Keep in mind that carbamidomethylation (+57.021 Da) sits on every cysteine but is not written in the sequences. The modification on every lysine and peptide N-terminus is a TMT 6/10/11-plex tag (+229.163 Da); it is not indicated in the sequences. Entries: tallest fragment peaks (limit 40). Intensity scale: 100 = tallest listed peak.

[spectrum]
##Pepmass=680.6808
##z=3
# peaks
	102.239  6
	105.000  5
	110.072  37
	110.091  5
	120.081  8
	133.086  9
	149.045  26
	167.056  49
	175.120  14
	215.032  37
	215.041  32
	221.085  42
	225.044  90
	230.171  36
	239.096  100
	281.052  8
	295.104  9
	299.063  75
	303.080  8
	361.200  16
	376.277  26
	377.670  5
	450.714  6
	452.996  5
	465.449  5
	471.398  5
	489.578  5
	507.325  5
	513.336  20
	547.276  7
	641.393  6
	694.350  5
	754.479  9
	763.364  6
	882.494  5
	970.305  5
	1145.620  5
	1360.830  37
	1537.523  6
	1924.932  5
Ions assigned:
376.28: y(1)
513.34: y(2)
641.39: y(3)
754.48: y(4)
547.28: b(3)
694.35: b(4)
110.07: immonium H
120.08: immonium F
230.17: cleaved tag
Rank 1: EMGFTNM(ox)TEIQHK
Estimated confidence: 90%
Modifications: oxidation on M7; Chemical formula: C82[13C]8H144N20[15N]2O27S2; Calculated mass: 2039.0222 Da; Neutral mass: 2039.021 Da; Residues whose order the peaks leave open: E1-G3, T5-E9

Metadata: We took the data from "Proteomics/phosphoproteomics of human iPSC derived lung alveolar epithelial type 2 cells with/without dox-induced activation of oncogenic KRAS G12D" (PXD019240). The sample derives from Homo sapiens. Recorded for this sample: strain: iPSC line with NKX2-1 GFP and SFTPC tdTomato reporters; material: iPSC-derived alveolar epithelial type 2 cells; genotype: doxycycline-inducible KRAS G12D in AAVS1; extract: whole proteome; tmt mix: doxycycline vs vehicle. For digestion, trypsin was used. Instrument | Q Exactive HF-X. Fragment m/z values are singly charged equivalents where a charge could be assigned, and as recorded otherwise.